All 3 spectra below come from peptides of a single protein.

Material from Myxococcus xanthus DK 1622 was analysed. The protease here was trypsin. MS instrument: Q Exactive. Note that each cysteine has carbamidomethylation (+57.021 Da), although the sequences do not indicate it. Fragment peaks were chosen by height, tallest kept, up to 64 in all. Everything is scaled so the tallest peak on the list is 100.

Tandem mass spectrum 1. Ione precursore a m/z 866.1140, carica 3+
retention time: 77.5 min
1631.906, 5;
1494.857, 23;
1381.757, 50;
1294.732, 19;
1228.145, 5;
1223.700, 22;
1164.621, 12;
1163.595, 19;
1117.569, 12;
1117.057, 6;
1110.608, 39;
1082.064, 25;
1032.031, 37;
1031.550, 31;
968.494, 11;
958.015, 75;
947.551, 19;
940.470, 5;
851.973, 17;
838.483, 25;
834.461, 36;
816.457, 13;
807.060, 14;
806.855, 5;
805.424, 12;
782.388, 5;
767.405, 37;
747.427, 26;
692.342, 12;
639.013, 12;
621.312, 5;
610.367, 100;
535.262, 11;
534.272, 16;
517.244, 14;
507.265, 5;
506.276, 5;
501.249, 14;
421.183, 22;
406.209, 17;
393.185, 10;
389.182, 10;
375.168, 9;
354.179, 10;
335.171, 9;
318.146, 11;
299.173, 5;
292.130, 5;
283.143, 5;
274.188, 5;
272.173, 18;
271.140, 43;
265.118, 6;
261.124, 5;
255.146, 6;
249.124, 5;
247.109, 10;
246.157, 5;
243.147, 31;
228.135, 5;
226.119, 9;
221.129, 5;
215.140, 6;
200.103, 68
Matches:
#1 AAGAYTFPDAHLSAIYLSHPAGLPR (confident)
Fragment assignments: 200.103 b3, 221.129 internal TF-CO, 226.119 internal PAG, 243.147 a4, 247.109 internal YT-H2O, 249.124 internal TF, 255.146 y2-NH3, 265.118 internal YT, 271.140 b4, 272.173 y2, 292.130 internal GAY, 421.183 internal PDAH, 501.249 internal YLSH, 517.244 b6-H2O, 534.272 internal PDAHL, 610.367 y6, 747.427 y7, 816.457 y15++, 834.461 y8, 851.973 y16++, 947.551 y9, 958.015 y18++, 1031.550 y19++, 1082.064 y20++, 1110.608 y10, 1163.595 y21++, 1223.700 y11, 1294.732 y12, 1381.757 y13, 1494.857 y14, 1631.906 y15

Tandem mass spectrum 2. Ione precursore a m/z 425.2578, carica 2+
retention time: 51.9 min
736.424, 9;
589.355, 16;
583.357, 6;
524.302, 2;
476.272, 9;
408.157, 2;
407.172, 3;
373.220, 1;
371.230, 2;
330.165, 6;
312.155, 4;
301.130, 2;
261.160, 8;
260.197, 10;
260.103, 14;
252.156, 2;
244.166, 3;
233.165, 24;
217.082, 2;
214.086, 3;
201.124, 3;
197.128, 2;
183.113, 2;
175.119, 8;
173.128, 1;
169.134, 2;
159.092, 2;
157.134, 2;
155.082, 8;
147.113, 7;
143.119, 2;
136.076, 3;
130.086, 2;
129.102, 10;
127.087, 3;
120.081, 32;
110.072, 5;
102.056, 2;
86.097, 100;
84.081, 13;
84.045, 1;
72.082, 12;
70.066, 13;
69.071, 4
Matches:
#1 IFISELK (confident)
Fragment assignments: 84.045 immonium E-H2O, 84.081 immonium K-NH3, 86.097 immonium L/I, 102.056 immonium E, 120.081 immonium F, 129.102 y1-H2O, 130.086 y1-NH3, 147.113 y1, 173.128 internal IS-CO, 183.113 internal IS-H2O, 201.124 internal IS, 217.082 internal SE, 233.165 a2, 260.197 y2, 261.160 b2, 312.155 internal ISE-H2O, 330.165 internal ISE, 371.230 y3-H2O, 476.272 y4, 589.355 y5, 736.424 y6

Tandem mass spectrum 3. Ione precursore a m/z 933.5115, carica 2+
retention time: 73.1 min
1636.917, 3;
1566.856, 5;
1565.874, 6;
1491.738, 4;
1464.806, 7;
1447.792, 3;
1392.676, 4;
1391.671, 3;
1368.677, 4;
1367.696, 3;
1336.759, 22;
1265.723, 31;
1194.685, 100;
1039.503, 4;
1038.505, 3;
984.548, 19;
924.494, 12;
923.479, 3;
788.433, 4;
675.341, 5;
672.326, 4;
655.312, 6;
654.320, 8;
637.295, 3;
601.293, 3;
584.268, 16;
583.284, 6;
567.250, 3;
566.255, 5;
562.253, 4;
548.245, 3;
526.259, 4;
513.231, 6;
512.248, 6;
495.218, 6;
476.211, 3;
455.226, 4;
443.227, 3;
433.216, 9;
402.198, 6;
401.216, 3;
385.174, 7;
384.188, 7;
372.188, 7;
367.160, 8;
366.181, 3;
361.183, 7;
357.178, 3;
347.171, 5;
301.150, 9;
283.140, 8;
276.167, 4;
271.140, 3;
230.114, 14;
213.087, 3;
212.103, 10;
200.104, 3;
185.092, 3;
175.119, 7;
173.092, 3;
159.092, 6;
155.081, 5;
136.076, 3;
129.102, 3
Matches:
#1 QTATQAAPLPVLLEGGGSR (confident)
Fragment assignments: 155.081 internal TA-H2O, 173.092 internal TA, 175.119 y1, 200.104 internal QA, 212.103 b2-H2O, 213.087 b2-NH3, 230.114 b2, 271.140 internal QAA, 283.140 b3-H2O, 301.150 b3, 357.178 internal LEGG, 372.188 internal ATQA, 384.188 b4-H2O, 385.174 b4-NH3, 402.198 b4, 433.216 y5, 512.248 b5-H2O, 513.231 b5-NH3, 562.253 y6, 583.284 b6-H2O, 584.268 b6-NH3, 601.293 b6, 654.320 b7-H2O, 655.312 b7-NH3, 672.326 b7, 675.341 y7, 788.433 y8, 924.494 prec-H2O++, 984.548 y10, 1194.685 y12, 1265.723 y13, 1336.759 y14, 1447.792 y15-NH3, 1464.806 y15, 1565.874 y16, 1636.917 y17

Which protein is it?
2-oxoadipate dioxygenase/decarboxylase (MXAN_0331, Q1DFG8).

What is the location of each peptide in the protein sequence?
AAGAYTFPDAHLSAIYLSHPAGLPR (66-90), IFISELK (91-97), QTATQAAPLPVLLEGGGSR (198-216).

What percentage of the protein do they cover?
Together they cover 51 out of 251 residues (20%).